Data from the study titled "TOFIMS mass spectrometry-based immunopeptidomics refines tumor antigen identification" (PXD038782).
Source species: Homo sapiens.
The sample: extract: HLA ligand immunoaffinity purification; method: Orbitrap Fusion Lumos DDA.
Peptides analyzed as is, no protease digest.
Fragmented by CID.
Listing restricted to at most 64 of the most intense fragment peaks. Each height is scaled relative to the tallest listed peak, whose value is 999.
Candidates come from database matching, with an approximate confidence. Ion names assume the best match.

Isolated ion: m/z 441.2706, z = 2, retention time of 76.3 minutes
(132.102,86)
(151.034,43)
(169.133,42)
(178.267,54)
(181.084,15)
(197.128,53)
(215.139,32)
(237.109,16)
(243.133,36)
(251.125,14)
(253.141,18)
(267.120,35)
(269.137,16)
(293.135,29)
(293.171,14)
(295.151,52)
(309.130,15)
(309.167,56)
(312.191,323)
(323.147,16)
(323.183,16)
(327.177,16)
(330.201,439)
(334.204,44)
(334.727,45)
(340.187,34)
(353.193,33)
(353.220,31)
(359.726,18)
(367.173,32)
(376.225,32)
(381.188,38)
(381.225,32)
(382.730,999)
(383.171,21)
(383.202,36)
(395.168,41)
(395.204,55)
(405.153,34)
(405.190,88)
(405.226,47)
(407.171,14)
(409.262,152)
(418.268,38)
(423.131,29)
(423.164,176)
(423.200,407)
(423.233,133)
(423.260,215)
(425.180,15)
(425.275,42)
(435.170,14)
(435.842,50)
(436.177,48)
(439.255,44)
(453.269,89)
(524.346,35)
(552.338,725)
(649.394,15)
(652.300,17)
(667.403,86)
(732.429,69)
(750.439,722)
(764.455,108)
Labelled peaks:
- 132.10: y1+
- 330.20: y3+
- 197.13: b2+
- 439.26: b4+
- 552.34: b5+
- 649.39: b6+
- 750.44: b7+
- 215.14: y2-H2O+
- 312.19: y3-H2O+
- 425.28: y4-H2O+
- 667.40: y6-H2O+
- 764.46: y7-H2O+
- 732.43: b7-H2O+
- 169.13: a2+
- 524.35: a5+
- 243.13: internal IE
- 340.19: internal PIE
- 453.27: internal PIEI
Putative peptide: VPIEIPTI
Assignment confidence: 0.90
Modifications: none
Monoisotopic mass: 880.5270 Da
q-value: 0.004
Source protein: Large ribosomal subunit protein mL65 (MRPS30, Q9NP92)
Protein positions: 257-264
Species: Homo sapiens
Measured neutral mass: 880.527 Da
Order not fixed by the main ion series: V1-P2, I3-E4